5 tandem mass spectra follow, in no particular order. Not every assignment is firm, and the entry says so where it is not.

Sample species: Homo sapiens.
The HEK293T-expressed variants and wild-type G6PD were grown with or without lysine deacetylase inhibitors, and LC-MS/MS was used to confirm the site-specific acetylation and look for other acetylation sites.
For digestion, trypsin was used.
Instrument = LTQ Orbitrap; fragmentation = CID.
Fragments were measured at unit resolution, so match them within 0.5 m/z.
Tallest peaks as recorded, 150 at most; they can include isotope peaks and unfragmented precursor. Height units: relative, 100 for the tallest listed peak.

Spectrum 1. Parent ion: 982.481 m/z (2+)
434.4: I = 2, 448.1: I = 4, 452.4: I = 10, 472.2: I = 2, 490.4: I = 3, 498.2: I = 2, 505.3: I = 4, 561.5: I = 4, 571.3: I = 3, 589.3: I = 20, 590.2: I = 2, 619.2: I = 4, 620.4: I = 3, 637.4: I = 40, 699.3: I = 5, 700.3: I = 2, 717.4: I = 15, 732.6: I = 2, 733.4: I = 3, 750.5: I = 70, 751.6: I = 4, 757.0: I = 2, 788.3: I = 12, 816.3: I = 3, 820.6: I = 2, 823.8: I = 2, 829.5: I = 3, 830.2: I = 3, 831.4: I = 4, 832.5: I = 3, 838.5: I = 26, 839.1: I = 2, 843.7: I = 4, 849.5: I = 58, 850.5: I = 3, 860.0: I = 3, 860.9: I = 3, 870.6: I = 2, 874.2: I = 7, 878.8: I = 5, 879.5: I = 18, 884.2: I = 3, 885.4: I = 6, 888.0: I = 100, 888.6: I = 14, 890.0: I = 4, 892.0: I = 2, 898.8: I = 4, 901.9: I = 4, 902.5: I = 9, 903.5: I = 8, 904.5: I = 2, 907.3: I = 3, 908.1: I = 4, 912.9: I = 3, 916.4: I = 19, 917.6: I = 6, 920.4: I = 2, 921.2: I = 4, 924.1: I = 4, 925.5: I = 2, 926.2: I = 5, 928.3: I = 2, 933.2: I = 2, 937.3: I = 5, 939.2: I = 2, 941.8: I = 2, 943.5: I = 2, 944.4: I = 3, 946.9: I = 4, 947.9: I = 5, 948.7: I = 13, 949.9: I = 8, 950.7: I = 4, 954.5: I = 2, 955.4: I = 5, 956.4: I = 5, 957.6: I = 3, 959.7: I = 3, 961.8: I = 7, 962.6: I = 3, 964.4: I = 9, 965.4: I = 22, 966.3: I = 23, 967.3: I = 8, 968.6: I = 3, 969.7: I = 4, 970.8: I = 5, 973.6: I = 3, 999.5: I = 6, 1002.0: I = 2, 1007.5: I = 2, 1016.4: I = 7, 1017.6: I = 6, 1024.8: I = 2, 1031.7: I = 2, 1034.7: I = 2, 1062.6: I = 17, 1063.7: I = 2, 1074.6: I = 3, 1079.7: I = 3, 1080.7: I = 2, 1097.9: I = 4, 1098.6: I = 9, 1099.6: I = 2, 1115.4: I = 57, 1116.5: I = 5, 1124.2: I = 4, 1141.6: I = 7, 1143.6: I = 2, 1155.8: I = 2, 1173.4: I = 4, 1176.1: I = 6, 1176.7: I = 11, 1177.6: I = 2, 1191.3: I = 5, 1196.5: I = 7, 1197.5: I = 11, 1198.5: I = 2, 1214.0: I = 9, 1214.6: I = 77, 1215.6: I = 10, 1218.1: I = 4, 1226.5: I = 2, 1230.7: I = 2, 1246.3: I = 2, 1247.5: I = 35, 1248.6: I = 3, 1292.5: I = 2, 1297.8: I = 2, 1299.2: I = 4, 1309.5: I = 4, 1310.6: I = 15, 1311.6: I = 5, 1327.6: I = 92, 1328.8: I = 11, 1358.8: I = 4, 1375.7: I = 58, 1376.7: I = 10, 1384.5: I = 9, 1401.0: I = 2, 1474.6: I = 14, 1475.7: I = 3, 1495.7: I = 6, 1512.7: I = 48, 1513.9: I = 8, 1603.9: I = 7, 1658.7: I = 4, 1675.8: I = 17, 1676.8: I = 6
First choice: C(+57.02)ISEVQANNVVLGQYVGN
Match confidence: 99%
Molecular formula: C83H134N24O29S | Intensity explained: 60% | Precursor neutral mass: 1962.947 Da | Residues whose order the peaks leave open: C1-S3, V16-N18
Ion assignments: {"452.4": "y4", "472.2": "b4-H2O", "571.3": "b5-H2O", "589.3": "b5", "590.2": "b5 isotope", "637.4": "y6", "699.3": "b6-H2O", "717.4": "b6", "733.4": "y7-NH3", "750.5": "y7", "751.6": "y7 isotope", "788.3": "b7", "831.4": "y8-H2O", "849.5": "y8", "850.5": "y8 isotope", "885.4": "b8-NH3", "902.5": "b8", "948.7": "y9", "999.5": "b9-NH3", "1016.4": "b9", "1062.6": "y10", "1063.7": "y10 isotope", "1098.6": "b10-NH3", "1099.6": "b10-NH3 isotope", "1115.4": "b10", "1116.5": "b10 isotope", "1176.7": "y11", "1177.6": "y11 isotope", "1196.5": "b11-H2O", "1197.5": "b11-NH3", "1198.5": "b11-NH3 isotope", "1214.6": "b11", "1215.6": "b11 isotope", "1247.5": "y12", "1248.6": "y12 isotope", "1310.6": "b12-NH3", "1311.6": "b12-NH3 isotope", "1327.6": "b12", "1328.8": "b12 isotope", "1375.7": "y13", "1376.7": "y13 isotope", "1384.5": "b13", "1474.6": "y14", "1475.7": "y14 isotope", "1495.7": "b14-NH3", "1512.7": "b14", "1513.9": "b14 isotope", "1603.9": "y15", "1675.8": "b15", "1676.8": "b15 isotope"}

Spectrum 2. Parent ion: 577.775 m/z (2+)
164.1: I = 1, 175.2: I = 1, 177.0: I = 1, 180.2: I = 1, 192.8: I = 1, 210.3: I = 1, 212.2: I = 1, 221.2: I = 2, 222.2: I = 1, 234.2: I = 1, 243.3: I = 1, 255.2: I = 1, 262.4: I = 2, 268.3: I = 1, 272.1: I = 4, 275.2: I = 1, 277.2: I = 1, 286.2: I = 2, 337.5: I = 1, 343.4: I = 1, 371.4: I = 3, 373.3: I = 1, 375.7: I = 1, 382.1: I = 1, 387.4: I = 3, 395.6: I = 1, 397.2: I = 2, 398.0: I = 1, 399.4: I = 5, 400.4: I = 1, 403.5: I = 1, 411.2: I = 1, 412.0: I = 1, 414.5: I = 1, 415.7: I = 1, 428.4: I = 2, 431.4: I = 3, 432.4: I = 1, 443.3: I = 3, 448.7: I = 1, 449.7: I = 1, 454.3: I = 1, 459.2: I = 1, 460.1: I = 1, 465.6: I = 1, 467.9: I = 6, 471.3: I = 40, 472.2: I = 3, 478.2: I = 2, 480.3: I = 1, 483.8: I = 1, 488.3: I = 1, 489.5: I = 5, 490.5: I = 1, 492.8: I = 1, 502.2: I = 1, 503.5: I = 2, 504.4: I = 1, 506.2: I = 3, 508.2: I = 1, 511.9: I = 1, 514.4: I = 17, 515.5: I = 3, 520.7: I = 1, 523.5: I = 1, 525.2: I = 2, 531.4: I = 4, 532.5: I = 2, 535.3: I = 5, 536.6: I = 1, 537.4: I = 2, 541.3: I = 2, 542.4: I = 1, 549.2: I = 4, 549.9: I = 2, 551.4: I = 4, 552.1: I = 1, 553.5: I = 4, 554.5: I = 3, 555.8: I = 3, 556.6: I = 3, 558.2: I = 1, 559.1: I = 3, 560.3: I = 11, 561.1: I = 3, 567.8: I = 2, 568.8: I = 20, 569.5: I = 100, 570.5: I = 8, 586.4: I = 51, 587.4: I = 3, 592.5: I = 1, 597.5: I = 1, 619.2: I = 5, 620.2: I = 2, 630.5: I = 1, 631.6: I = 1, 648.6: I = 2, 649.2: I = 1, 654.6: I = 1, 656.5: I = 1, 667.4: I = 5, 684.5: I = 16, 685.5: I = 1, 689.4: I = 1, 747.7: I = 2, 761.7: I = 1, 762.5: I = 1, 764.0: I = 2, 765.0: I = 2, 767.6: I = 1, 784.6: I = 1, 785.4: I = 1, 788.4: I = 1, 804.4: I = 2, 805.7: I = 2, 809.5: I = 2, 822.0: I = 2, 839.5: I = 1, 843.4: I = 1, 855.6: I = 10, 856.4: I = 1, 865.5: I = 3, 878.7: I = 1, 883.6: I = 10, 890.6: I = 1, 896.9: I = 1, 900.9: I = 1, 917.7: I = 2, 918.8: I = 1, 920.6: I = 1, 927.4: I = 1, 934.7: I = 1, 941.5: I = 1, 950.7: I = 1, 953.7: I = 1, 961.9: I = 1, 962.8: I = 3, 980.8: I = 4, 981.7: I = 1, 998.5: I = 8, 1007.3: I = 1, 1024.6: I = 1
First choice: GYLDDPTVPR plus a sodium ion in place of a proton (+21.982 Da), site not determined
Match confidence: 90%
Precursor neutral mass: 1153.535 Da
Ion assignments: {"371.4": "y3", "443.3": "a4", "467.9": "y8(2+)", "471.3": "b4", "472.2": "b4 isotope", "551.4": "y5-H2O", "568.8": "prec-H2O(2+)", "569.5": "y5", "570.5": "y5 isotope", "586.4": "b5", "587.4": "b5 isotope", "684.5": "y6", "685.5": "y6 isotope", "855.6": "a8", "865.5": "b8-H2O", "883.6": "b8"}

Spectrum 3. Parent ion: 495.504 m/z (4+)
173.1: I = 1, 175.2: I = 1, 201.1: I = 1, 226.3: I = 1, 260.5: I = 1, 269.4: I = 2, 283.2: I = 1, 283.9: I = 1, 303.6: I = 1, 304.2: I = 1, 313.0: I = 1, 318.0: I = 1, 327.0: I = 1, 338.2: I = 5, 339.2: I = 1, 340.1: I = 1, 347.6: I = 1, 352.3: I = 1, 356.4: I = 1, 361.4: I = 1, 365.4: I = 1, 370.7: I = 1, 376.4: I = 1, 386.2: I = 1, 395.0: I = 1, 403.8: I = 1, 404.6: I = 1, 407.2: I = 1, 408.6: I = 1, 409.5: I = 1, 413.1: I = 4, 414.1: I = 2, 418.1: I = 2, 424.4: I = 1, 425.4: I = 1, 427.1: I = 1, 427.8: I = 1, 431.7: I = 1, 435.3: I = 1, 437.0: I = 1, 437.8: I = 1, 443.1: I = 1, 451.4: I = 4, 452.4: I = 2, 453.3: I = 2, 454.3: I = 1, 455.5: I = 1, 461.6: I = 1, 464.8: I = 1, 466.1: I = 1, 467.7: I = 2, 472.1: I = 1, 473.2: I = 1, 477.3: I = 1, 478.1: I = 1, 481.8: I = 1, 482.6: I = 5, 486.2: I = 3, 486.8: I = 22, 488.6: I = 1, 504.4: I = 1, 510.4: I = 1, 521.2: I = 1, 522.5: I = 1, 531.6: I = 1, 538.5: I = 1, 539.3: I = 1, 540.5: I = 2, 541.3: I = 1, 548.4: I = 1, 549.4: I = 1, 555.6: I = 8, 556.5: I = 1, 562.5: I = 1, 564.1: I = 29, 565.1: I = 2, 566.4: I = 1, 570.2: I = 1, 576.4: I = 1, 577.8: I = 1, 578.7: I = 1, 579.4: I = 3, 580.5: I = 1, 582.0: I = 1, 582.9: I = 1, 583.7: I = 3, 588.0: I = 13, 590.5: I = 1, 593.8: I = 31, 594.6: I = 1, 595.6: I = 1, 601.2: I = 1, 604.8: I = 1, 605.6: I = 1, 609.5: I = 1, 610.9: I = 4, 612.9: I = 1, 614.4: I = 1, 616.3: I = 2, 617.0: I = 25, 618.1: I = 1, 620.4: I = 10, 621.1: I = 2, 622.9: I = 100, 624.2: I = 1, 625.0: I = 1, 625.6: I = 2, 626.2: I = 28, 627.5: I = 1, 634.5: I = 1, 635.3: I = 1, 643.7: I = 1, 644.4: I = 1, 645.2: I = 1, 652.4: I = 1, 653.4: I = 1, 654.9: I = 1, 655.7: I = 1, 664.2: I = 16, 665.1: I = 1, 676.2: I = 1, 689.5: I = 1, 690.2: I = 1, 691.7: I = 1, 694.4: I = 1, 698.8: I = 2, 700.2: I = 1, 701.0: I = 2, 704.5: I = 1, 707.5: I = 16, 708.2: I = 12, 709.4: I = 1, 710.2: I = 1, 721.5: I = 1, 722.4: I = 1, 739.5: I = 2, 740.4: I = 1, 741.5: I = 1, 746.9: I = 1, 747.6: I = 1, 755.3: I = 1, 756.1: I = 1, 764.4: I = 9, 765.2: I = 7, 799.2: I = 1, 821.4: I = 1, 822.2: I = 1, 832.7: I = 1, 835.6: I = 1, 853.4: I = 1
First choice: LSNHISSLFREDQ(+0.98)IYR
Match confidence: 35%
Could also be: LSN(+0.98)HISSLFREDQIYR - 30%; none of these - 35%
The site of the modification is ambiguous.
Precursor neutral mass: 1977.987 Da
Ion assignments, taking the likeliest candidate: {"338.2": "y2", "451.4": "y3", "564.1": "y8(2+)", "588.0": "y14-H2O(3+) or y14-NH3(3+)", "593.8": "y14(3+)", "621.1": "y9(2+)", "622.9": "y15(3+)", "664.2": "y10(2+)", "708.2": "y11(2+)", "764.4": "y12(2+)"}

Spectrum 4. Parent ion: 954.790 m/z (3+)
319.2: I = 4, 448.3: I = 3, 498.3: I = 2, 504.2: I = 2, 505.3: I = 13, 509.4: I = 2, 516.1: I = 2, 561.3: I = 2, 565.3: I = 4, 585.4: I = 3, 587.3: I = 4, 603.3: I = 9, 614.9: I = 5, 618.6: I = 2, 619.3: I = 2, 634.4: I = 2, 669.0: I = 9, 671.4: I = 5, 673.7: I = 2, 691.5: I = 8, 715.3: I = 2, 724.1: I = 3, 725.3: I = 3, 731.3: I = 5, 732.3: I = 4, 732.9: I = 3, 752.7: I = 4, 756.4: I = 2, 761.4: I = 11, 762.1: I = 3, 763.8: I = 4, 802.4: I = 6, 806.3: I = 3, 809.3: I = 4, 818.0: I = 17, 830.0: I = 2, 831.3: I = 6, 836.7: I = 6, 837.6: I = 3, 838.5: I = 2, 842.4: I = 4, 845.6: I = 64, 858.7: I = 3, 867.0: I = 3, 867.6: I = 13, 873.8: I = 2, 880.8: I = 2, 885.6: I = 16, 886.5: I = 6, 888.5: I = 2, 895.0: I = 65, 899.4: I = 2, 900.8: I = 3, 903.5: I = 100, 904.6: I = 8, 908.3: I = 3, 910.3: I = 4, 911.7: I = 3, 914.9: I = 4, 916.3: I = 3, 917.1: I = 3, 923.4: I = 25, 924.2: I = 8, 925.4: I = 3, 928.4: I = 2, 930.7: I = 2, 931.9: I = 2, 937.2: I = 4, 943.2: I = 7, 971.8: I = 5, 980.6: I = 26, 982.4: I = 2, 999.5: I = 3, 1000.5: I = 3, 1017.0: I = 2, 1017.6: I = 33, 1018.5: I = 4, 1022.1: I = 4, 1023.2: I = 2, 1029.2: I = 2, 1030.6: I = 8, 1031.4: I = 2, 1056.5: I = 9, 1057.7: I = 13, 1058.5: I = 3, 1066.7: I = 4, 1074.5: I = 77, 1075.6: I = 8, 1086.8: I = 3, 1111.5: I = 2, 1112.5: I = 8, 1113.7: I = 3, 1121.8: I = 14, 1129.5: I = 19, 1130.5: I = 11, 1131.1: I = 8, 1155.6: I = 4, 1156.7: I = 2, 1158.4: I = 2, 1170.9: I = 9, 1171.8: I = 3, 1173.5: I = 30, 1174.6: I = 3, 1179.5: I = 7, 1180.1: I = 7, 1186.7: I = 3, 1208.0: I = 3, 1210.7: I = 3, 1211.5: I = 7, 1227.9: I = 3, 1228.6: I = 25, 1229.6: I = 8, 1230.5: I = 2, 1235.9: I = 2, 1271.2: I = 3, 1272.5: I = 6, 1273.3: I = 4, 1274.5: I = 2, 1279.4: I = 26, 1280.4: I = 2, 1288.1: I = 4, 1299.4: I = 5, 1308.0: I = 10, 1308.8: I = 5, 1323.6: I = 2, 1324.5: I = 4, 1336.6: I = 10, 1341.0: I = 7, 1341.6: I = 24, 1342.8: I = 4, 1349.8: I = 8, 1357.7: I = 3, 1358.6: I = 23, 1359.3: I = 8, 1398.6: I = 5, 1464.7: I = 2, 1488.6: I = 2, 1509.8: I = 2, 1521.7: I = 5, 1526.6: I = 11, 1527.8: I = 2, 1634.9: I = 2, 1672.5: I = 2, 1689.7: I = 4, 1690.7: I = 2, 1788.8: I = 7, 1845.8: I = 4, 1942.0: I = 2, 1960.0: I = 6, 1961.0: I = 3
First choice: C(+71.04)ISEVQANNVVLGQYVGNPDGEGEATK
Match confidence: 70%
Could also be: none of these - 30%
Precursor neutral mass: 2861.348 Da
Ion assignments: {"319.2": "y3", "448.3": "y4", "504.2": "b4", "505.3": "y5", "603.3": "b5", "634.4": "y6", "669.0": "y13(2+)", "731.3": "b6", "732.9": "y14(2+)", "761.4": "y15(2+)", "802.4": "b7", "806.3": "y8", "818.0": "y16(2+)", "845.6": "b15(2+)", "867.6": "y17(2+)", "895.0": "b16(2+)", "903.5": "y9", "904.6": "y9 isotope", "916.3": "b8", "917.1": "y18(2+)", "923.4": "b17(2+)", "980.6": "b18(2+)", "1017.6": "y10", "1018.5": "y10 isotope", "1030.6": "b9", "1031.4": "b9 isotope", "1056.5": "y11-H2O", "1057.7": "y21-H2O(2+)", "1066.7": "y21(2+)", "1074.5": "y11", "1075.6": "y11 isotope", "1111.5": "b10-H2O", "1112.5": "b10-NH3", "1121.8": "y22-H2O(2+)", "1129.5": "b10", "1173.5": "y12", "1174.6": "y12 isotope", "1208.0": "b23(2+)", "1211.5": "b11-NH3", "1228.6": "b11", "1229.6": "b11 isotope", "1279.4": "y25-H2O(2+)", "1288.1": "y25(2+)", "1308.0": "b25(2+)", "1336.6": "y13", "1341.6": "b12", "1342.8": "b12 isotope", "1358.6": "b26(2+)", "1398.6": "b13", "1464.7": "y14", "1521.7": "y15", "1526.6": "b14", "1527.8": "b14 isotope", "1634.9": "y16", "1942.0": "b18-H2O", "1960.0": "b18", "1961.0": "b18 isotope"}

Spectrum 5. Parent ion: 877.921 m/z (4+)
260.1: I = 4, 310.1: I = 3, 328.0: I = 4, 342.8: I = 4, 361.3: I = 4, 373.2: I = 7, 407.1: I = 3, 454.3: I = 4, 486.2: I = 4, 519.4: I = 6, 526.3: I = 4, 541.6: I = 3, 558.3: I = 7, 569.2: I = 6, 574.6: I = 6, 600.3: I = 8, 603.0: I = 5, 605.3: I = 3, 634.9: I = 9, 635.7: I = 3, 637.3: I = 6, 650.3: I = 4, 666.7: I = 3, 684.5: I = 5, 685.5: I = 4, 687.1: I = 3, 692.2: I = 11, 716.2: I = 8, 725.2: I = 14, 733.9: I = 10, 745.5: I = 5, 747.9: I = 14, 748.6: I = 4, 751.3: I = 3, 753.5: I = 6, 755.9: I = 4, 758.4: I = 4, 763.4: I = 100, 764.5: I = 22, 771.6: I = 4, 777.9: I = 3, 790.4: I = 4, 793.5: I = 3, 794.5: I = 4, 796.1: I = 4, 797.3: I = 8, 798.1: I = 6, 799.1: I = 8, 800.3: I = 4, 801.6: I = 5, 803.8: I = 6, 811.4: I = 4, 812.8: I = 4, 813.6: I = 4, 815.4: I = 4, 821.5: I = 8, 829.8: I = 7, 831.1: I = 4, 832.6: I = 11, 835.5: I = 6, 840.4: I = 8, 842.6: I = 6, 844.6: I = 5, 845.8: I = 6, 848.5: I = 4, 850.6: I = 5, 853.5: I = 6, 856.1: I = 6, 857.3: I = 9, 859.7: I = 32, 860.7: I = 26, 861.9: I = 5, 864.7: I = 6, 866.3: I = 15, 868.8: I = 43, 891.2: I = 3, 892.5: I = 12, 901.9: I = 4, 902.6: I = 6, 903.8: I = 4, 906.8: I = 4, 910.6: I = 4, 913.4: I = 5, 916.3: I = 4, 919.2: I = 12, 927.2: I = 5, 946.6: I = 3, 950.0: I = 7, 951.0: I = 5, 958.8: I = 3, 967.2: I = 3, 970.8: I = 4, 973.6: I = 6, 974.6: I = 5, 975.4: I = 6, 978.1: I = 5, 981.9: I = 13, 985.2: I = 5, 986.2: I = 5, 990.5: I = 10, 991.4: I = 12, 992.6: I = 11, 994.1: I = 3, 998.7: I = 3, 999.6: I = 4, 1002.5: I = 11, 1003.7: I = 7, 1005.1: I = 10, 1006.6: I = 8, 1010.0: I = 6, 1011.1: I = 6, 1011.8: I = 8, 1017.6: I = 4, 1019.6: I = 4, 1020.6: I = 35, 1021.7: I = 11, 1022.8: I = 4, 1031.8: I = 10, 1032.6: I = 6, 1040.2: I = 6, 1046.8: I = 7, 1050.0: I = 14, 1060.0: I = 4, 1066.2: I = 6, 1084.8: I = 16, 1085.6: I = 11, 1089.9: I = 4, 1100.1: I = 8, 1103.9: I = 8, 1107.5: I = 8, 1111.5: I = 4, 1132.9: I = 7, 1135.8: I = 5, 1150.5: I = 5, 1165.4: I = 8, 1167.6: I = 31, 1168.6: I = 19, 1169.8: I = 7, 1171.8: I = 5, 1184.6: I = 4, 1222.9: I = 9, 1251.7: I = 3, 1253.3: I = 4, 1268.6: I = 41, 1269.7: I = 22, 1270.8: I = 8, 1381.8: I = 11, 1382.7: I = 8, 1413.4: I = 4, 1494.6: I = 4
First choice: no reliable match
Precursor neutral mass: 3507.655 Da